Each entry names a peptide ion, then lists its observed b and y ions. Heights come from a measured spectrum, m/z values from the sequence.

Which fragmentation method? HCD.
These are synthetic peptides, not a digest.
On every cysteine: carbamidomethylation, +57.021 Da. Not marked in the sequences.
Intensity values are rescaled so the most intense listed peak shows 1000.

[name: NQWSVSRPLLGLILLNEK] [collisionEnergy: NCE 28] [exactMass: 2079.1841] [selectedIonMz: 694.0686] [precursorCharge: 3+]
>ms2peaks
Masse 919.549 Int. 1000 <y16^2>
Masse 826.509 Int. 637 <y15^2>
Masse 243.109 Int. 408 <b2>
Masse 733.459 Int. 185 <y13^2>
Masse 782.993 Int. 153 <y14^2>
Masse 429.188 Int. 101 <b3>
Masse 616.366 Int. 87 <y5>
Masse 729.451 Int. 79 <y6>
Masse 503.282 Int. 53 <y4>
Masse 390.198 Int. 51 <y3>
Masse 1222.777 Int. 44 <y11>
Masse 619.836 Int. 34 <b11^2>
Masse 689.943 Int. 30 <y12^2>
Masse 147.113 Int. 29 <y1>
Masse 516.220 Int. 29 <b4>
Masse 1012.640 Int. 20 <y9>
Masse 429.714 Int. 12 <b7^2>
Masse 276.155 Int. 11 <y2>
Masse 591.325 Int. 10 <b10^2>
Masse 611.892 Int. 10 <y11^2>
Masse 858.422 Int. 9 <b7>
Masse 534.783 Int. 8 <b9^2>
$$$$

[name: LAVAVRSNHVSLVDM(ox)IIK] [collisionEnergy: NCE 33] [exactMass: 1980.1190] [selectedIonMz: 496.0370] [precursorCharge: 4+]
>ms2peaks
Masse 934.525 Int. 1000 <y17^2>
Masse 934.528 Int. 1000 <y8>
Masse 147.113 Int. 533 <y1>
Masse 185.128 Int. 504 <b2>
Masse 635.343 Int. 393 <y5>
Masse 623.352 Int. 381 <y17^3>
Masse 764.419 Int. 359 <y13^2>
Masse 467.768 Int. 356 <y8^2>
Masse 599.673 Int. 328 <y16^3>
Masse 734.412 Int. 313 <y6>
Masse 567.823 Int. 277 <b11^2>
Masse 849.472 Int. 233 <y15^2>
Masse 260.197 Int. 197 <y2>
Masse 847.496 Int. 197 <y7>
Masse 811.478 Int. 167 <b8>
Masse 686.369 Int. 145 <y12^2>
Masse 474.772 Int. 129 <b9^2>
Masse 731.412 Int. 128 <b14^2>
Masse 624.365 Int. 127 <b12^2>
Masse 524.307 Int. 94 <b10^2>
Masse 373.281 Int. 85 <y3>
$$$$

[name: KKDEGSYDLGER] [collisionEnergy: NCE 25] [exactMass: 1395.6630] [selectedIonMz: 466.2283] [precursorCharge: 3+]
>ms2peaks
Masse 361.183 Int. 1000 <y3>
Masse 589.294 Int. 651 <y5>
Masse 474.267 Int. 592 <y4>
Masse 462.209 Int. 572 <b8^2>
Masse 645.320 Int. 130 <b6>
Masse 923.411 Int. 115 <b8>
Masse 376.682 Int. 112 <y6^2>
Masse 237.637 Int. 111 <y4^2>
Masse 518.751 Int. 111 <b9^2>
Masse 404.695 Int. 102 <b7^2>
Masse 752.357 Int. 97 <y6>
Masse 175.119 Int. 84 <y1>
Masse 304.162 Int. 83 <y2>
Masse 808.384 Int. 45 <b7>
Masse 323.164 Int. 43 <b6^2>
Masse 558.288 Int. 38 <b5>
Masse 634.791 Int. 35 <y11^2>
Masse 295.151 Int. 33 <y5^2>
Masse 129.102 Int. 28 <b2^2>
Masse 372.224 Int. 24 <b3>
Masse 501.267 Int. 20 <b4>
Masse 257.197 Int. 12 <b2>
Masse 420.198 Int. 11 <y7^2>
Masse 839.389 Int. 11 <y7>
Masse 896.411 Int. 8 <y8>
Masse 611.783 Int. 8 <b11^2>
Masse 448.709 Int. 7 <y8^2>
Masse 279.648 Int. 6 <b5^2>
Masse 181.095 Int. 5 <y3^2>
Masse 513.230 Int. 4 <y9^2>
Masse 251.137 Int. 4 <b4^2>
Masse 547.262 Int. 3 <b10^2>
Masse 1140.480 Int. 2 <y10>
Masse 1093.516 Int. 1 <b10>
Masse 1036.495 Int. 1 <b9>
Masse 1025.453 Int. 1 <y9>
$$$$

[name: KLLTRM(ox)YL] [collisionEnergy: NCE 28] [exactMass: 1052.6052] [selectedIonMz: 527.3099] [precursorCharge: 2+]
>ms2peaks
Masse 812.433 Int. 1000 <y6>
Masse 925.518 Int. 715 <y7>
Masse 699.349 Int. 284 <y5>
Masse 461.763 Int. 258 <b7^2>
Masse 242.186 Int. 162 <b2>
Masse 355.270 Int. 77 <b3>
Masse 132.102 Int. 52 <y1>
Masse 380.231 Int. 51 <b6^2>
Masse 598.302 Int. 51 <y4>
Masse 295.165 Int. 35 <y2>
Masse 759.455 Int. 29 <b6>
Masse 463.262 Int. 27 <y7^2>
Masse 612.419 Int. 22 <b5>
Masse 456.318 Int. 20 <b4>
Masse 406.720 Int. 19 <y6^2>
Masse 442.201 Int. 16 <y3>
$$$$

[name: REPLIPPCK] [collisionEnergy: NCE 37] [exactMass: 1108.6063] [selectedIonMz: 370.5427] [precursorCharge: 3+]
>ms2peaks
Masse 496.288 Int. 1000 <b4>
Masse 404.196 Int. 697 <y3>
Masse 501.249 Int. 631 <y4>
Masse 307.143 Int. 494 <y2>
Masse 286.151 Int. 434 <b2>
Masse 383.204 Int. 293 <b3>
Masse 147.113 Int. 114 <y1>
Masse 251.128 Int. 102 <y4^2>
Masse 609.372 Int. 45 <b5>
Masse 202.602 Int. 10 <y3^2>
$$$$

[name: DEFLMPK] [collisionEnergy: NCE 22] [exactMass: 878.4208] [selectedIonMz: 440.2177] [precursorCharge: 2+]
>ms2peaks
Masse 635.359 Int. 1000 <y5>
Masse 245.077 Int. 539 <b2>
Masse 244.166 Int. 428 <y2>
Masse 488.290 Int. 294 <y4>
Masse 375.206 Int. 247 <y3>
Masse 392.145 Int. 164 <b3>
Masse 505.229 Int. 79 <b4>
Masse 318.183 Int. 51 <y5^2>
Masse 147.113 Int. 36 <y1>
Masse 764.401 Int. 19 <y6>
Masse 382.704 Int. 4 <y6^2>
$$$$

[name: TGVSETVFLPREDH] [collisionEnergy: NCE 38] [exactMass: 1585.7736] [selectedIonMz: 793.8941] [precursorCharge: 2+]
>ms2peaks
Masse 156.077 Int. 1000 <y1>
Masse 653.300 Int. 629 <y5>
Masse 913.453 Int. 618 <y7>
Masse 1113.569 Int. 446 <y9>
Masse 159.076 Int. 391 <b2>
Masse 1012.521 Int. 375 <y8>
Masse 766.384 Int. 290 <y6>
Masse 1329.643 Int. 250 <y11>
Masse 345.177 Int. 243 <b4>
Masse 258.145 Int. 225 <b3>
Masse 1242.611 Int. 168 <y10>
Masse 271.104 Int. 85 <y2>
$$$$

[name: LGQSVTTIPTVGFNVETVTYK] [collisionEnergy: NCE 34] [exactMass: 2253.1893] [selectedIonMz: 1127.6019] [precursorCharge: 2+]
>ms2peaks
Masse 1454.753 Int. 1000 <y13>
Masse 1157.584 Int. 193 <y10>
Masse 299.171 Int. 177 <b3>
Masse 611.340 Int. 150 <y5>
Masse 740.383 Int. 127 <y6>
Masse 411.224 Int. 110 <y3>
Masse 953.494 Int. 85 <y8>
Masse 485.272 Int. 84 <b5>
Masse 386.203 Int. 83 <b4>
Masse 839.451 Int. 76 <y7>
Masse 1256.652 Int. 70 <y11>
Masse 1567.837 Int. 66 <y14>
Masse 687.367 Int. 65 <b7>
Masse 1769.932 Int. 63 <y16>
Masse 310.176 Int. 59 <y2>
Masse 1100.562 Int. 49 <y9>
Masse 1668.884 Int. 40 <y15>
Masse 171.113 Int. 37 <b2>
Masse 147.113 Int. 29 <y1>
Masse 510.292 Int. 22 <y4>
Masse 1357.700 Int. 20 <y12>
$$$$

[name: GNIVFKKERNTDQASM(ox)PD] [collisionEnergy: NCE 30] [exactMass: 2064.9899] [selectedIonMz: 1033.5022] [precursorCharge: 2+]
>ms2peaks
Masse 918.457 Int. 1000 <b16^2>
Masse 231.098 Int. 521 <y2>
Masse 844.939 Int. 397 <b15^2>
Masse 285.156 Int. 390 <b3>
Masse 801.423 Int. 316 <b14^2>
Masse 1402.744 Int. 198 <b12>
Masse 384.224 Int. 195 <b4>
Masse 172.072 Int. 167 <b2>
Masse 378.133 Int. 123 <y3>
Masse 1407.617 Int. 121 <y12>
Masse 765.905 Int. 102 <b13^2>
Masse 701.875 Int. 92 <b12^2>
Masse 1279.522 Int. 84 <y11>
Masse 1601.839 Int. 82 <b14>
Masse 916.525 Int. 77 <b8>
Masse 841.894 Int. 63 <y14^2>
Masse 531.293 Int. 59 <b5>
Masse 1072.626 Int. 57 <b9>
Masse 768.360 Int. 49 <y13^2>
$$$$

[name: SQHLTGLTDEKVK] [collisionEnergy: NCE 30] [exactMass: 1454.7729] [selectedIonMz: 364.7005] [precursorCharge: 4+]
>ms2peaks
Masse 719.393 Int. 1000 <y6>
Masse 618.346 Int. 702 <y5>
Masse 147.113 Int. 586 <y1>
Masse 503.319 Int. 572 <y4>
Masse 353.157 Int. 568 <b3>
Masse 246.181 Int. 434 <y2>
Masse 374.276 Int. 360 <y3>
Masse 360.200 Int. 318 <y6^2>
Masse 624.310 Int. 211 <b6>
Masse 466.241 Int. 73 <b4>
Masse 309.676 Int. 68 <y5^2>
Masse 737.394 Int. 57 <b7>
Masse 889.499 Int. 54 <y8>
Masse 445.253 Int. 54 <y8^2>
Masse 495.777 Int. 51 <y9^2>
Masse 252.163 Int. 43 <y4^2>
$$$$